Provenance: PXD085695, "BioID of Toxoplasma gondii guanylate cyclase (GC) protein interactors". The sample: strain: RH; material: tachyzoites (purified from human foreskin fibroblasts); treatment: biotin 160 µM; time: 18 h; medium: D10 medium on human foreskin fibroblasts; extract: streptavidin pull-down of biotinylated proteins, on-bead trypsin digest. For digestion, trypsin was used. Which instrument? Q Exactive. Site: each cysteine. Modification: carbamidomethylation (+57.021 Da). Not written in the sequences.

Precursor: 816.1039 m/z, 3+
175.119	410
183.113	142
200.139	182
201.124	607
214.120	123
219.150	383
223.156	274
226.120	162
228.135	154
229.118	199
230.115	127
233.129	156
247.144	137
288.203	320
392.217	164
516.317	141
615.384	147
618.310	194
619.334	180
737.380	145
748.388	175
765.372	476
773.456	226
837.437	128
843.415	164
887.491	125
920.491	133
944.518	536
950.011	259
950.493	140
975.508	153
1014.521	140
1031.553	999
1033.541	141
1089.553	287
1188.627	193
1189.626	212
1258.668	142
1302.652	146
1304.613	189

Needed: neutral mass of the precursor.
2445.290 Da, from (m/z − 1.00728) × 3.

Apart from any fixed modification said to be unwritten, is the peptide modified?
No, none to report.

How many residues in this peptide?
The peptide is 22 residues long.

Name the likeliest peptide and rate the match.
1) FVYAHFPINVNISGNGTVVEIR (prob. 99%)

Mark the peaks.
175.119  y1
183.113  int. IS-18
200.139  int. IN-28
201.124  int. IS
214.120  int. NV
219.150  a2
228.135  int. IN
229.118  int. VE
247.144  b2
288.203  y2
516.317  y4
615.384  y5
618.310  b5
737.380  a6
765.372  b6
773.456  y7
837.437  b15^2
887.491  y8
944.518  y9
975.508  b8
1014.521  y10-17
1031.553  y10
1089.553  b9
1188.627  b10
1189.626  b10 13C
1258.668  y12
1302.652  b11

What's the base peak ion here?
The peak at m/z 1031.553 is assigned to y10, which represents the last 10 residues (SGNGTVVEIR), charge 1+.

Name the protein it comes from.
60S ribosomal protein L9, putative (BN1205_032480, B9PT01), residues 93 to 114.

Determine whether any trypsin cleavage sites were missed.
No missed cleavages.

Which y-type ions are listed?
y1, y2, y4, y5, y7, y8, y9, y10 and y12.